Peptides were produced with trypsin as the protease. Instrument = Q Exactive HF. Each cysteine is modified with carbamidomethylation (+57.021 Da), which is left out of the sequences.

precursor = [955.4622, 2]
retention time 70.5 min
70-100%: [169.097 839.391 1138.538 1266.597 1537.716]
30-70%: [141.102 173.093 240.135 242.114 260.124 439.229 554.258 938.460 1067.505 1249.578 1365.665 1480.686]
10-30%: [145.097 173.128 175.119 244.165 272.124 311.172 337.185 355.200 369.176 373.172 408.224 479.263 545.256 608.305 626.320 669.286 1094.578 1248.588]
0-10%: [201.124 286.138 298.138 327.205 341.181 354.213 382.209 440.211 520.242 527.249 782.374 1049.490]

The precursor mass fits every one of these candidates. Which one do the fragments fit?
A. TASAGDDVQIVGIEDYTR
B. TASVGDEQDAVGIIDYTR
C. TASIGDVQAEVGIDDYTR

Answer: C

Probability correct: 99%
Fragment matches: 175.119 -> y1, 439.229 -> y3, 554.258 -> y4, 669.286 -> y5, 782.374 -> y6, 839.391 -> y7, 938.460 -> y8, 1067.505 -> y9, 1138.538 -> y10, 1266.597 -> y11, 1365.665 -> y12, 1480.686 -> y13, 1537.716 -> y14, 173.093 -> b2, 260.124 -> b3, 545.256 -> b6, 1049.490 -> y9-18, 1248.588 -> y11-18, 1249.578 -> y11-17, 242.114 -> b3-18, 355.200 -> b4-18, 527.249 -> b6-18, 626.320 -> b7-18, 145.097 -> a2, 173.128 -> SI-28 internal, 201.124 -> SI internal, 272.124 -> GDV internal, 286.138 -> IGD internal, 373.172 -> SIGD internal